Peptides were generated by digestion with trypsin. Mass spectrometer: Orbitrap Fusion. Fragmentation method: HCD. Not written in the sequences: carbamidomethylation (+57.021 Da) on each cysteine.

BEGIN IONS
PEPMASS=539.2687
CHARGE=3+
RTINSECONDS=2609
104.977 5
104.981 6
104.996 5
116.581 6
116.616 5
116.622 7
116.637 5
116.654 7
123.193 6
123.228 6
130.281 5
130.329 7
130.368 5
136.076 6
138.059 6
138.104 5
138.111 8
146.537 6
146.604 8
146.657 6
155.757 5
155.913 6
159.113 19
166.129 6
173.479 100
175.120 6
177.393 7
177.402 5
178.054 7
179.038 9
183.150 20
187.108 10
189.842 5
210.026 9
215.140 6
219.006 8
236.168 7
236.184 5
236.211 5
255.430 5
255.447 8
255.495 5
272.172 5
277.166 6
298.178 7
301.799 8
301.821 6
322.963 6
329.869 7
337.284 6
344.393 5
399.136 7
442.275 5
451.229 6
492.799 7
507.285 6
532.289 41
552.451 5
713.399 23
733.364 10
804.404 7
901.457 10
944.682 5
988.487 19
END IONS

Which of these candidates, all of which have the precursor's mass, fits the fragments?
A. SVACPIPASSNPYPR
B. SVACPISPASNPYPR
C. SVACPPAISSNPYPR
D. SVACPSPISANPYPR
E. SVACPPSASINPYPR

The answer is B, SVACPISPASNPYPR.

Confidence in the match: 99%
Peak assignments:
175.120  y1
272.172  y2
532.289  y4
733.364  y6
804.404  y7
901.457  y8
451.229  y8^2+
988.487  y9
187.108  b2
159.113  a2
298.178  internal PIS
136.076  imm. Y